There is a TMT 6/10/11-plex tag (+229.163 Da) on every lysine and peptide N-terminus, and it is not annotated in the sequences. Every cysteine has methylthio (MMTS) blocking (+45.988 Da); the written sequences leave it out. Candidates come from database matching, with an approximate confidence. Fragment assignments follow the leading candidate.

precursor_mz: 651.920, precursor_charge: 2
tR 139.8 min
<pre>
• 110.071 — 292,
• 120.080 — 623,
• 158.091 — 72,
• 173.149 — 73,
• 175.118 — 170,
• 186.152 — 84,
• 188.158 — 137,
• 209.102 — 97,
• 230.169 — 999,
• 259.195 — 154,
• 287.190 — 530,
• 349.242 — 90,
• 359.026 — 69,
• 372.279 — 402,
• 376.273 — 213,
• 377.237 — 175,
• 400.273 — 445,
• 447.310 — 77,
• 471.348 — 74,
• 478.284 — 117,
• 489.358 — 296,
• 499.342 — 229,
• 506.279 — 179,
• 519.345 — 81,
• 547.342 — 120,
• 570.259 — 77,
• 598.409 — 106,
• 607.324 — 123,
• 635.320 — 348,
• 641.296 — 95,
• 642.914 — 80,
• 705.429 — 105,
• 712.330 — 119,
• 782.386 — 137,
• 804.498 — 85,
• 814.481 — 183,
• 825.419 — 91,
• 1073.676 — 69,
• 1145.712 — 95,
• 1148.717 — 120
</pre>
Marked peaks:
| m/z | ion |
|---|---|
| 230.17 | intact tag |
| 259.20 | a1 |
| 287.19 | b1 |
| 372.28 | a2 |
| 376.27 | y1 |
| 400.27 | b2 |
| 471.35 | a3 |
| 489.36 | y2 |
| 499.34 | b3 |
| 598.41 | b4 |
| 642.91 | parent-18^2 |
| 705.43 | y4 |
| 804.50 | y5 |
| 814.48 | b6 |
Assignment: GLVVTDIK
Assignment confidence: almost certain
Modifications: only the fixed ones | Formula: C54[13C]8H109N11[15N]2O16 | Calculated monoisotopic mass: 1301.8324 Da | Explained intensity: 51% | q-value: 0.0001 | Observed mass: 1301.825 Da | Residues whose order the peaks leave open: T5-D6

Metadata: The study covers Mus musculus and Rattus norvegicus. Enzymatic digestion was performed using trypsin. The mass spectrometer was Q Exactive HF.